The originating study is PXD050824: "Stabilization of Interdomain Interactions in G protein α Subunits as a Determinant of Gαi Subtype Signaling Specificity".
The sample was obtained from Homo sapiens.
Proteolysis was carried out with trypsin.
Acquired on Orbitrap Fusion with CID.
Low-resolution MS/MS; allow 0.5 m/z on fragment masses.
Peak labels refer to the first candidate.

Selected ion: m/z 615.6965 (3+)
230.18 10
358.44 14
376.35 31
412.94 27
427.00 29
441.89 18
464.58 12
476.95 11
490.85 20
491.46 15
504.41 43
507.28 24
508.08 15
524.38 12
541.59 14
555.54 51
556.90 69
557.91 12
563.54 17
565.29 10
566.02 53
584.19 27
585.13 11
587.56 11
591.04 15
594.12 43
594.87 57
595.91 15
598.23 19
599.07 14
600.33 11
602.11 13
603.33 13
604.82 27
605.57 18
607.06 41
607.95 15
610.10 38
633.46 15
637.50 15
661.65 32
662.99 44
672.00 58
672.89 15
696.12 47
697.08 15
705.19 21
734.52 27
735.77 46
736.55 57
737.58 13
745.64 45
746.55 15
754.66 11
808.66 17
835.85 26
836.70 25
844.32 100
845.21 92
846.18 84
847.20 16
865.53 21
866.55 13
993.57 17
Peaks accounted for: 736.55 -> y6 | 566.02 -> y9²⁺ | 555.54 -> b5²⁺ | 745.64 -> b9-H2O²⁺ | 610.10 -> precursor-H2O³⁺ | 661.65 -> b7²⁺ | 427.00 -> b3²⁺ | 604.82 -> b6²⁺ | 507.28 -> y4-NH3 | 865.53 -> y7 | 705.19 -> b8²⁺ | 490.85 -> b4²⁺ | 993.57 -> y8 | 637.50 -> y5 | 358.44 -> b2²⁺ | 866.55 -> y7 13C | 737.58 -> y6 13C | 524.38 -> y4 | 587.56 -> b1 | 754.66 -> b9²⁺
Hits:
1. (+229.16)-K(+229.16)QHQEVISVYR - 99%
Mods: a TMT 6/10/11-plex tag on the N-terminus and a TMT 6/10/11-plex tag on K1
Calculated mass: 1844.0674 Da
Explained intensity: 29%
Protein: Ankycorbin (RAI14, Q9P0K7)
Protein's organism: Homo sapiens
Observed mass: 1844.068 Da
Stretches of unproven order: Y10-R11